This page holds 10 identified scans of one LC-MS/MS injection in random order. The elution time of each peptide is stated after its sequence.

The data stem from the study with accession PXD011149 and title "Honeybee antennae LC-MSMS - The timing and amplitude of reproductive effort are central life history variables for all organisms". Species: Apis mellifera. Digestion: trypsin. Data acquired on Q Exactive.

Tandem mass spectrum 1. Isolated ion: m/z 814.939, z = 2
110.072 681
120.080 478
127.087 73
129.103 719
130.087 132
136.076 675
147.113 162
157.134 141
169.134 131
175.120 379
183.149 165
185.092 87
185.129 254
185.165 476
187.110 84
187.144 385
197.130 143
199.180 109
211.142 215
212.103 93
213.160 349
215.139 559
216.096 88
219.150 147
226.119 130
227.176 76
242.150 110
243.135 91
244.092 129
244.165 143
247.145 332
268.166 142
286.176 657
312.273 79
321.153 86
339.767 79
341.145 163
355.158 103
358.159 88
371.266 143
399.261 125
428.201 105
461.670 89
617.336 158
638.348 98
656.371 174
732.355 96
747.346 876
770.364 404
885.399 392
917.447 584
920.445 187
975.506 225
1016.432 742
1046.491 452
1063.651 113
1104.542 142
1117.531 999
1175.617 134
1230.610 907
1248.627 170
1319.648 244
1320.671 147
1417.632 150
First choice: TIAIIAEGIPENMTR [near certain, 99%]
Annotated peaks: y(1) (175.120); y(6) (747.346); y(8) (917.447); y(9) (1046.491); y(10) (1117.531); y(11) (1230.610); b(2) (215.139); b(3) (286.176); b(4) (399.261); b(2)-H2O (197.130); b(3)-H2O (268.166); a(2) (187.144); a(4) (371.266); internal-PEN (341.145)
RT: 63.0 min

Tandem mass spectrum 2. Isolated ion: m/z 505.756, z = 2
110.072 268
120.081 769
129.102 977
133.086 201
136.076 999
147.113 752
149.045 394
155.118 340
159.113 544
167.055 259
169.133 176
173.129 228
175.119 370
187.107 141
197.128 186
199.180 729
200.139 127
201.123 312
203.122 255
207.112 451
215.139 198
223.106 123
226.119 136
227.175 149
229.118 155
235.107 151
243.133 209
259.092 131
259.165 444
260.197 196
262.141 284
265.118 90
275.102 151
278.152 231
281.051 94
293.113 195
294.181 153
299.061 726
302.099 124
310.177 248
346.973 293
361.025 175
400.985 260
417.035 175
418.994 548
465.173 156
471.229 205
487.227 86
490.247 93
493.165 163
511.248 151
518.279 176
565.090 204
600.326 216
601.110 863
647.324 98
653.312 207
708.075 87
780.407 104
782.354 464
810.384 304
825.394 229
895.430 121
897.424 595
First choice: ISYEEELK [near certain, 99%]
Annotated peaks: y(1) (147.113); y(2) (260.197); y(4) (518.279); y(5) (647.324); y(6) (810.384); y(7) (897.424); b(2) (201.123); y(1)-H2O (129.102); a(2) (173.129); immonium Y (136.076)
RT: 27.2 min

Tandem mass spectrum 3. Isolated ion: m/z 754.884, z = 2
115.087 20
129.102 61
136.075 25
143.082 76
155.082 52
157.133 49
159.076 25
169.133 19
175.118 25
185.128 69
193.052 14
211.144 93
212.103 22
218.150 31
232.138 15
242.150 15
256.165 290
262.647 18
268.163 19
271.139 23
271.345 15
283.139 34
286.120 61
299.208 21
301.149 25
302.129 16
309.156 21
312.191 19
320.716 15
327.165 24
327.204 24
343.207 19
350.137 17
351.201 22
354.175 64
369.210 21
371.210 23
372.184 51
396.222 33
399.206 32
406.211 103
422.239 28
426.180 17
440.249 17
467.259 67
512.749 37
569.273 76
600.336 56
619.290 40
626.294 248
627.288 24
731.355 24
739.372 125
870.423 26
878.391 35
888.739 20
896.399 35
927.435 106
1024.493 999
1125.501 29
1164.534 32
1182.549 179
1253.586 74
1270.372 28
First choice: AALAGTPGMIGYGMAK [near certain, 99%]
Annotated peaks: y(2) (218.150); y(4) (406.211); y(5) (569.273); y(6) (626.294); y(7) (739.372); y(8) (870.423); y(9) (927.435); y(10) (1024.493); y(10)++ (512.749); y(12) (1182.549); y(13) (1253.586); b(2) (143.082); b(3) (256.165); b(4) (327.204); y(1)-H2O (129.102); y(12)-H2O (1164.534); b(6)-H2O (467.259); a(2) (115.087); a(4) (299.208); internal-PG (155.082); internal-AL-CO (157.133); internal-GT (159.076); internal-AL (185.128); internal-LAG (242.150); internal-PGM (286.120); internal-AGTP (327.165); internal-PGMI (399.206); internal-PGMIGY (619.290); immonium Y (136.075)
RT: 44.1 min

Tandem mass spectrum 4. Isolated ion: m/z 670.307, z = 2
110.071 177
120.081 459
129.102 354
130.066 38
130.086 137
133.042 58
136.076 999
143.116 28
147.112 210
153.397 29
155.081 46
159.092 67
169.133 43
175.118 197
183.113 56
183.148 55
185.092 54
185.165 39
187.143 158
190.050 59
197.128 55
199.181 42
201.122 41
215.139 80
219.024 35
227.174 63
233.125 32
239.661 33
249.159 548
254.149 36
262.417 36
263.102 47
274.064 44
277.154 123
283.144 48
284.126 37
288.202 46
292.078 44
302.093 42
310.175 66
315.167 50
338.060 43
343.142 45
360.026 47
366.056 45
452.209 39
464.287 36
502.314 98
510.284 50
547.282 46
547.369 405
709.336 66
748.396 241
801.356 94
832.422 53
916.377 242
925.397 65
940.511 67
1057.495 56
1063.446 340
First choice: LYFDMC(+57.02)SLYK [near certain, 99%]
Annotated peaks: y(1) (147.112); y(2) (310.175); y(4) (510.284); y(6) (801.356); y(7) (916.377); y(8) (1063.446); b(2) (277.154); y(1)-H2O (129.102); y(1)-NH3 (130.086); a(2) (249.159); internal-SL-H2O (183.113); internal-SL (201.122); internal-FD (263.102); internal-MC(+57.02) (292.078); immonium F (120.081); immonium C(cam) (133.042); immonium Y (136.076)
RT: 81.8 min

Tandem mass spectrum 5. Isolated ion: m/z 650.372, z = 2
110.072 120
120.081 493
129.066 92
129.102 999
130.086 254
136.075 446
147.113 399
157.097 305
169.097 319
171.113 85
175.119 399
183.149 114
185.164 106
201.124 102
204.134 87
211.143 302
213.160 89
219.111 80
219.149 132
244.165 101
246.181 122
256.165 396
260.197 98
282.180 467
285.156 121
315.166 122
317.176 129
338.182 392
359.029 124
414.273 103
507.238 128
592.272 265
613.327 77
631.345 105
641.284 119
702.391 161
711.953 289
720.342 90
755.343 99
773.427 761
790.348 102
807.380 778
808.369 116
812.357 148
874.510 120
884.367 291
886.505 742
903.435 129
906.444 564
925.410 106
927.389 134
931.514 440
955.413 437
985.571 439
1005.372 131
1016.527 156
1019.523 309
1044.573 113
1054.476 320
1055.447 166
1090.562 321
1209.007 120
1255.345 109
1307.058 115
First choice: VSQVLAALQAGSR [near certain, 99%]
Annotated peaks: y(1) (175.119); y(6) (631.345); y(7) (702.391); y(8) (773.427); y(9) (886.505); y(10) (985.571); b(3) (315.166); b(2)-H2O (169.097)
RT: 38.9 min

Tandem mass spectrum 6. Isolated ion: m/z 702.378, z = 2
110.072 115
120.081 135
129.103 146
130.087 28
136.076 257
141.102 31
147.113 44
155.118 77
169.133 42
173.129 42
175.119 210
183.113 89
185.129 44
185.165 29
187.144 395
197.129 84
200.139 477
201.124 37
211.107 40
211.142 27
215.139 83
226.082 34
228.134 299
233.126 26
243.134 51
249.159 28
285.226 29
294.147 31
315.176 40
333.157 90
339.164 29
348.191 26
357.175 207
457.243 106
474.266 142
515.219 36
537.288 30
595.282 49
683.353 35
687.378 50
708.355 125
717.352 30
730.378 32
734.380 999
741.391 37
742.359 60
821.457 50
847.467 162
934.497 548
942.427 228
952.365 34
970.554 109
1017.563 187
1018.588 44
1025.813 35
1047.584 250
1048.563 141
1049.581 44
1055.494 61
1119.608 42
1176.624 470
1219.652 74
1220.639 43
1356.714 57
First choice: NIELSLPYPTTR [near certain, 99%]
Annotated peaks: y(1) (175.119); y(4) (474.266); y(6) (734.380); y(7) (847.467); y(8) (934.497); y(9) (1047.584); y(10) (1176.624); b(2) (228.134); b(3) (357.175); y(4)-NH3 (457.243); y(6)-NH3 (717.352); b(2)-NH3 (211.107); b(3)-H2O (339.164); a(2) (200.139); internal-LS-CO (173.129); internal-LS-H2O (183.113); internal-LS (201.124); internal-LP (211.142); internal-IE-CO (215.139); internal-IE (243.134); immonium Y (136.076)
RT: 58.4 min

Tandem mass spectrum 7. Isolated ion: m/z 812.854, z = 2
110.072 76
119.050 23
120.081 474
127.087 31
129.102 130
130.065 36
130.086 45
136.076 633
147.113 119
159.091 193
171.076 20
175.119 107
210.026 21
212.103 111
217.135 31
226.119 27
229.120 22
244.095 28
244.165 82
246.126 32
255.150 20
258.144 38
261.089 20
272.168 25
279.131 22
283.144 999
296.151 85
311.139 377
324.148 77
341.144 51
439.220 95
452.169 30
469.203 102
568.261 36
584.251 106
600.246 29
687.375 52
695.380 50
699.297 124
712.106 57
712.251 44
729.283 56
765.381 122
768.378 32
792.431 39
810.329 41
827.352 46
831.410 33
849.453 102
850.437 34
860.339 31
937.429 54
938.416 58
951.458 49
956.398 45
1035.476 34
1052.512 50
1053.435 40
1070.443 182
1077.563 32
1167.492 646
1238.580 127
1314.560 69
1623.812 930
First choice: YFFPNEQMEYEK [near certain, 99%]
Annotated peaks: y(1) (147.113); y(3) (439.220); y(4) (568.261); y(5) (699.297); y(6) (827.352); y(7) (956.398); y(8) (1070.443); y(9) (1167.492); y(9)++ (584.251); y(10) (1314.560); b(2) (311.139); y(1)-H2O (129.102); y(1)-NH3 (130.086); y(2)-H2O (258.144); y(6)-NH3 (810.329); a(2) (283.144); internal-PN (212.103); internal-ME (261.089); internal-PNE (341.144); internal-PNEQ (469.203); internal-PNEQM (600.246); internal-PNEQME (729.283); immonium F (120.081); immonium Y (136.076)
RT: 50.5 min

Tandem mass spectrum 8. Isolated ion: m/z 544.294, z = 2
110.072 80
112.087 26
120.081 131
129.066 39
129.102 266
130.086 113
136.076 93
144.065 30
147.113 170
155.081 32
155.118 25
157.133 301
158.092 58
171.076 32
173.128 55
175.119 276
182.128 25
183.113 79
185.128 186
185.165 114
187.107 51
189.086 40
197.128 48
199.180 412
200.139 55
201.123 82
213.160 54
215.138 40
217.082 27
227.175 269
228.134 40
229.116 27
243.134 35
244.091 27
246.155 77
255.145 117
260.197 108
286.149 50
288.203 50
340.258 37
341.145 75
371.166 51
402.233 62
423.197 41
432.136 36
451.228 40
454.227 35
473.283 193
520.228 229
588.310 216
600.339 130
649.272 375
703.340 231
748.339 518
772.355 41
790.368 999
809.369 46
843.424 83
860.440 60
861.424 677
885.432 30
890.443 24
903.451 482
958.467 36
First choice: ALISDDNIAR [very likely, 90%]
Annotated peaks: y(1) (175.119); y(2) (246.155); y(4) (473.283); y(5) (588.310); y(6) (703.340); y(7) (790.368); y(8) (903.451); b(2) (185.128); y(1)-NH3 (158.092); y(7)-H2O (772.355); a(2) (157.133); internal-SDDN (432.136); immonium R-NH3 (112.087)
RT: 21.7 min

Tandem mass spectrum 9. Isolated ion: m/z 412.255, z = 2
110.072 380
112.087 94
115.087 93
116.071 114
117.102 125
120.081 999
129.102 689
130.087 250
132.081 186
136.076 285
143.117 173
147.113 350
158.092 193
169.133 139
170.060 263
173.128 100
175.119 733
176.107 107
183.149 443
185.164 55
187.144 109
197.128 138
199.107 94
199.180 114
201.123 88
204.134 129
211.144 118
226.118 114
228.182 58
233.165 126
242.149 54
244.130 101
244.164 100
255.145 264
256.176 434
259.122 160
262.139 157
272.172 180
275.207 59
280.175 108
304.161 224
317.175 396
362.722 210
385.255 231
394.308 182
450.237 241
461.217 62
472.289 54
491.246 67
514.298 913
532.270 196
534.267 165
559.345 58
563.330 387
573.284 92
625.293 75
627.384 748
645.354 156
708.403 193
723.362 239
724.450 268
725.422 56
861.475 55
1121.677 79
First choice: VPIEIPR [near certain, 99%]
Annotated peaks: y(1) (175.119); y(2) (272.172); y(3) (385.255); y(4) (514.298); y(5) (627.384); y(6)++ (362.722); b(2) (197.128); y(1)-NH3 (158.092); y(2)-NH3 (255.145); a(2) (169.133); immonium R-NH3 (112.087)
RT: 24.5 min

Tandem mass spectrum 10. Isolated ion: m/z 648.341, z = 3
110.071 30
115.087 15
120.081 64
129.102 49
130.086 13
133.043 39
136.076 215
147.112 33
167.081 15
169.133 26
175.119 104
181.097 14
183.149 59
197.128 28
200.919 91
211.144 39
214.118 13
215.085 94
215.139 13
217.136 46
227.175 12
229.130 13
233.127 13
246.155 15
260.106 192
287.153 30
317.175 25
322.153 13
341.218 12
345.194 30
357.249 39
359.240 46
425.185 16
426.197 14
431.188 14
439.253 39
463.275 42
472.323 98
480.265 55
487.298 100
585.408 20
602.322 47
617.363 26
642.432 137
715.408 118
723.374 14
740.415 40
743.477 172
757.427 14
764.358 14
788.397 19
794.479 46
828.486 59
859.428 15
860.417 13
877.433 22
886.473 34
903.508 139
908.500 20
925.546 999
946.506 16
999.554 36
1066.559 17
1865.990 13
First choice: VGLTNYASAYC(+57.02)TGLLLAR [near certain, 99%]
Annotated peaks: y(1) (175.119); y(2) (246.155); y(3) (359.240); y(4) (472.323); y(5) (585.408); y(6) (642.432); y(7) (743.477); y(8) (903.508); y(9) (1066.559); b(9) (877.433); y(2)-NH3 (229.130); y(8)-NH3 (886.473); b(8)-H2O (788.397); b(9)-H2O (859.428); b(9)-NH3 (860.417); a(2) (129.102); immonium C(cam) (133.043); immonium Y (136.076)
RT: 80.0 min